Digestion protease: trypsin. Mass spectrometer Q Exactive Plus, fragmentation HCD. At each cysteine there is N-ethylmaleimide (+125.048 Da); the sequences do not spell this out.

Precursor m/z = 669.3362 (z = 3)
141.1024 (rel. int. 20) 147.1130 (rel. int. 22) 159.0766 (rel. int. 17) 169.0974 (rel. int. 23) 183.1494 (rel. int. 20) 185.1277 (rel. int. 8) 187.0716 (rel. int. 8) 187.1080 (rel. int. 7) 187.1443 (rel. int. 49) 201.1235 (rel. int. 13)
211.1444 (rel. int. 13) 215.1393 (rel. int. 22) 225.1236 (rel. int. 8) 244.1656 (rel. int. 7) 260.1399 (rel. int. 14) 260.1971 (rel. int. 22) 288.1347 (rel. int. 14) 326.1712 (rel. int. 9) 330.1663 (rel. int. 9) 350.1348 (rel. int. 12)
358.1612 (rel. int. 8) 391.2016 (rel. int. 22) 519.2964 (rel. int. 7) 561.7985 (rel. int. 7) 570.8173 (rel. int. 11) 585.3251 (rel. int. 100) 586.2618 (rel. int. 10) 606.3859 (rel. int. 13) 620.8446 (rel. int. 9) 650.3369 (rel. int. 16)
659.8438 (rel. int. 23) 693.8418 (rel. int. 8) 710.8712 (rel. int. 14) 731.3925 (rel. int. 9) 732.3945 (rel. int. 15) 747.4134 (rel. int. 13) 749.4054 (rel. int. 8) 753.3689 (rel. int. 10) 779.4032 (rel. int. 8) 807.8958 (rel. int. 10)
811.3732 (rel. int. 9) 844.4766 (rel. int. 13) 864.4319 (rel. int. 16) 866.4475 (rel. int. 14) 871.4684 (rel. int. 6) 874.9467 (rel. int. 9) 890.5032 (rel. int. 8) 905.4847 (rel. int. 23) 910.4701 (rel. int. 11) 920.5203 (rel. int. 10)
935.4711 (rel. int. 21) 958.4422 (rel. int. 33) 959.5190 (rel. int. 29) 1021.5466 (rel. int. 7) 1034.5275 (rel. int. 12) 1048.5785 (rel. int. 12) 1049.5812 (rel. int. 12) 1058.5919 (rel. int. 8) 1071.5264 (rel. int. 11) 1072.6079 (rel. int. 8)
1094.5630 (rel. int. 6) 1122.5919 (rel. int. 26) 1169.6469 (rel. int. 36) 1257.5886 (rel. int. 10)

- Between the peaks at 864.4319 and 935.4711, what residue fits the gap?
  The gap equals 71.0392 and corresponds to alanine (A), which has a residue mass of 71.0371.

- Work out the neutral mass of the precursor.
  2004.987 Da, which is the difference m/z − 1.00728 multiplied by 3.

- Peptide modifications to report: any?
  Yes, namely oxidation on M16.

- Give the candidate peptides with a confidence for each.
  1) DAYVHPQFIADVMKPM[Oxidation]K, confident

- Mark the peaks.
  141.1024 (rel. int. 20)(?) 147.1130 (rel. int. 22)(y1) 159.0766 (rel. int. 17)(a2) 169.0974 (rel. int. 23)(?) 183.1494 (rel. int. 20)(?) 185.1277 (rel. int. 8)(?) 187.0716 (rel. int. 8)(b2) 187.1080 (rel. int. 7)(?) 187.1443 (rel. int. 49)(?) 201.1235 (rel. int. 13)(?)
211.1444 (rel. int. 13)(?) 215.1393 (rel. int. 22)(?) 225.1236 (rel. int. 8)(?) 244.1656 (rel. int. 7)(?) 260.1399 (rel. int. 14)(?) 260.1971 (rel. int. 22)(?) 288.1347 (rel. int. 14)(?) 326.1712 (rel. int. 9)(?) 330.1663 (rel. int. 9)(?) 350.1348 (rel. int. 12)(b3)
358.1612 (rel. int. 8)(?) 391.2016 (rel. int. 22)(y3) 519.2964 (rel. int. 7)(y4) 561.7985 (rel. int. 7)(?) 570.8173 (rel. int. 11)(?) 585.3251 (rel. int. 100)(?) 586.2618 (rel. int. 10)(b5) 606.3859 (rel. int. 13)(?) 620.8446 (rel. int. 9)(?) 650.3369 (rel. int. 16)(y5)
659.8438 (rel. int. 23)(?) 693.8418 (rel. int. 8)(?) 710.8712 (rel. int. 14)(y12^2) 731.3925 (rel. int. 9)(?) 732.3945 (rel. int. 15)(?) 747.4134 (rel. int. 13)(?) 749.4054 (rel. int. 8)(y6) 753.3689 (rel. int. 10)(?) 779.4032 (rel. int. 8)(y13^2) 807.8958 (rel. int. 10)(?)
811.3732 (rel. int. 9)(b7) 844.4766 (rel. int. 13)(?) 864.4319 (rel. int. 16)(y7) 866.4475 (rel. int. 14)(?) 871.4684 (rel. int. 6)(y8-CH4SO) 874.9467 (rel. int. 9)(?) 890.5032 (rel. int. 8)(?) 905.4847 (rel. int. 23)(?) 910.4701 (rel. int. 11)(y15^2) 920.5203 (rel. int. 10)(?)
935.4711 (rel. int. 21)(y8) 958.4422 (rel. int. 33)(b8) 959.5190 (rel. int. 29)(?) 1021.5466 (rel. int. 7)(?) 1034.5275 (rel. int. 12)(?) 1048.5785 (rel. int. 12)(?) 1049.5812 (rel. int. 12)(?) 1058.5919 (rel. int. 8)(?) 1071.5264 (rel. int. 11)(b9) 1072.6079 (rel. int. 8)(?)
1094.5630 (rel. int. 6)(?) 1122.5919 (rel. int. 26)(?) 1169.6469 (rel. int. 36)(?) 1257.5886 (rel. int. 10)(b11)

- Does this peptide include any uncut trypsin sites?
  The peptide contains none.